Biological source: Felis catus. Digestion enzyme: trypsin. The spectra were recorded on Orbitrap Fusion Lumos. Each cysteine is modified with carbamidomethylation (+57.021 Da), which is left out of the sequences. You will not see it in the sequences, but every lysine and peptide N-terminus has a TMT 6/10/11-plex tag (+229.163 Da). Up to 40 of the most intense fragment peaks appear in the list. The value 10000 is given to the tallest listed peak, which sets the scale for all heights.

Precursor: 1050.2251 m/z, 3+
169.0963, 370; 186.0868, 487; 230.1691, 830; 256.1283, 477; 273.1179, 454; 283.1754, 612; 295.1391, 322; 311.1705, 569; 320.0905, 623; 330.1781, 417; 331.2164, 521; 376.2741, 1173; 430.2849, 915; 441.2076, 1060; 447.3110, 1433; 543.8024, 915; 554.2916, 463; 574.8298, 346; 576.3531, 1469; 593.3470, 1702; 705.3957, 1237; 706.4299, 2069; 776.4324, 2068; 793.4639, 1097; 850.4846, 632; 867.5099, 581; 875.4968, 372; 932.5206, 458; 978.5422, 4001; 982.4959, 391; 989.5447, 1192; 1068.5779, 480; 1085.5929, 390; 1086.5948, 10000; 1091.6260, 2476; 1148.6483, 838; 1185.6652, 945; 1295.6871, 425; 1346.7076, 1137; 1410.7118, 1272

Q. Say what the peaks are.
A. {"1086.59": "y9", "978.54": "b7", "1091.63": "b8", "706.43": "b4", "776.43": "y5", "593.35": "b3", "576.35": "y3", "447.31": "y2", "1410.71": "b11", "705.40": "y4", "989.54": "y8", "376.27": "y1", "1346.71": "b11-CH4SO", "793.46": "b5", "441.21": "int PASGQ", "1185.67": "y10", "430.28": "b2", "543.80": "y9 2+", "1148.65": "b9", "230.17": "intact tag", "850.48": "b6", "320.09": "int GM[Oxidation]D", "311.17": "int VPGG", "331.22": "b1", "186.09": "int GQ", "1068.58": "y9-H2O", "256.13": "int PAS", "554.29": "int PASGQL", "932.52": "y7", "273.12": "int SGQ", "1295.69": "b10", "875.50": "y6", "169.10": "int PA"}

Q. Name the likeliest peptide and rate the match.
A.
* TVYISGQIGM[Oxidation]DPASGQLVPGGVAEEAK [99%]

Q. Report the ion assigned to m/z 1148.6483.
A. The peak at m/z 1148.6483 is assigned to b9, which represents the first 9 residues (TVYISGQIG), charge 1+.

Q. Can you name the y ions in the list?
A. y1, y2, y3, y4, y5, y6, y7, y8, y9 and y10.

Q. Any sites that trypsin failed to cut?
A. The peptide contains none.

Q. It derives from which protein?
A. 2-iminobutanoate/2-iminopropanoate deaminase (A0ABI7YKF6), residues 194 to 220.